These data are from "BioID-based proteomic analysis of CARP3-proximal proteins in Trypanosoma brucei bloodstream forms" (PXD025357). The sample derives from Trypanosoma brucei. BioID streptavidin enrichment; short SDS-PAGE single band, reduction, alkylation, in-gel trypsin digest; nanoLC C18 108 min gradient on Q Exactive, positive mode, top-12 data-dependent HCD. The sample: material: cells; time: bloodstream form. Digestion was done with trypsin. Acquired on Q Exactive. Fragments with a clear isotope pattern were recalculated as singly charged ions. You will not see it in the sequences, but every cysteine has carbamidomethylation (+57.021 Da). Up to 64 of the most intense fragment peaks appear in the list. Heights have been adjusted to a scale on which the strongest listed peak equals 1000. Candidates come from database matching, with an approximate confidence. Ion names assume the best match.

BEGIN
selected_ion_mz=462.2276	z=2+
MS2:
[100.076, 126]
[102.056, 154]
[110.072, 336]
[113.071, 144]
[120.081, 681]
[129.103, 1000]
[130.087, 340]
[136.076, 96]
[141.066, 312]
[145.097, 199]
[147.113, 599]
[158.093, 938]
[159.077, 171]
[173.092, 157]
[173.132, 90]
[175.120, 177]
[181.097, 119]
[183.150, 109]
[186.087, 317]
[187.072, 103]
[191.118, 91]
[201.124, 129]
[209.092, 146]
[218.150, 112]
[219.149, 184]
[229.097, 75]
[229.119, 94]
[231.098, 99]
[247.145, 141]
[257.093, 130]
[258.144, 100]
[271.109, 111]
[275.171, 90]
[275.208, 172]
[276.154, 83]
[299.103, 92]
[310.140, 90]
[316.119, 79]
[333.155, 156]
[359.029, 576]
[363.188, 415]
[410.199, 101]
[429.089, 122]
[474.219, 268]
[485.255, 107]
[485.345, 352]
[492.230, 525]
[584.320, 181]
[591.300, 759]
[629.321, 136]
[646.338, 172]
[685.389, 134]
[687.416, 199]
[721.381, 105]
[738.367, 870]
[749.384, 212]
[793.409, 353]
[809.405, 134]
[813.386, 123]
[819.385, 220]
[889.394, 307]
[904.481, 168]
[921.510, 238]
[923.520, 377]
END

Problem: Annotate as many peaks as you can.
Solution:
y_1 +K: 147.113
y_2 +E: 276.154
y_3 +S: 363.188
y_4 +E: 492.230
y_5 +V: 591.300
y_6 +F: 738.367
y_7 +A: 809.405
b_2 +NA: 186.087
b_3 +F: 333.155
y_1-H2O: 129.103
y_1-NH3: 130.087
y_2-H2O: 258.144
y_4-H2O: 474.219
a_2: 158.093
Imm-E: 102.056
Imm-F: 120.081

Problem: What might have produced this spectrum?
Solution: NAFVESEK (confidence 99%)

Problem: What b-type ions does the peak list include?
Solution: b2 and b3.

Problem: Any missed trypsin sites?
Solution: Zero.